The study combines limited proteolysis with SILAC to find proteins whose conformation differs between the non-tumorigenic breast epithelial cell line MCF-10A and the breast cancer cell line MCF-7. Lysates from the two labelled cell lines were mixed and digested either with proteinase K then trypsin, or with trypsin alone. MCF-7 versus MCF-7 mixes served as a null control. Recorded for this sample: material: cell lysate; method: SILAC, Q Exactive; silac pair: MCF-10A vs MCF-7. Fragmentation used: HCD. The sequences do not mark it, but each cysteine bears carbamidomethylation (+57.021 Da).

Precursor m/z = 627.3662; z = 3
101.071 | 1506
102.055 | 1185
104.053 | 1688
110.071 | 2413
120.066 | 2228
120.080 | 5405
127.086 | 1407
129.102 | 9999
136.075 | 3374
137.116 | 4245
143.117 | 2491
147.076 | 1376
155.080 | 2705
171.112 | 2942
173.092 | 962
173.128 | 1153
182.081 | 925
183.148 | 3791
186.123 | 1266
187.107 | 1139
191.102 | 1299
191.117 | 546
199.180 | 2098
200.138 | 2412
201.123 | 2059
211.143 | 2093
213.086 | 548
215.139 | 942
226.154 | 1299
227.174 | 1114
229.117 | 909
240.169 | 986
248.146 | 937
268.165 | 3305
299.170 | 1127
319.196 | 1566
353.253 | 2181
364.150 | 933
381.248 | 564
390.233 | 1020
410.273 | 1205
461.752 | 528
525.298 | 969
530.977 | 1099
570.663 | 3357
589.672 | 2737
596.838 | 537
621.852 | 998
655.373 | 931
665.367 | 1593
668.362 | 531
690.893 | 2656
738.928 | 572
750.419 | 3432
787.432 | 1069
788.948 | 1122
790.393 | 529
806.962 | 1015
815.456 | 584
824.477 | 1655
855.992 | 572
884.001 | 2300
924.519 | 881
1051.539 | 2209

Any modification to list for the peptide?
No, there is none to report.

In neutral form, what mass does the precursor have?
The neutral mass is 1879.077 Da, from (m/z − 1.00728) × 3.

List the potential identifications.
IGPLGLSPKKVGDDIAKAT
Probability: 0.99
Other contenders: none

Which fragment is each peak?
102.055 y1-H2O | 120.066 y1 | 143.117 a2 | 171.112 b2 | 173.092 y2-H2O | 187.107 y4-NH3++ | 191.102 y2 | 240.169 a3 | 268.165 b3 | 319.196 y3 | 353.253 a4 | 381.248 b4 | 390.233 y4 | 570.663 y17+++ | 589.672 y18+++ | 621.852 y12++ | 665.367 y13++ | 750.419 y15++ | 790.393 y8 | 806.962 y16++ | 884.001 y18++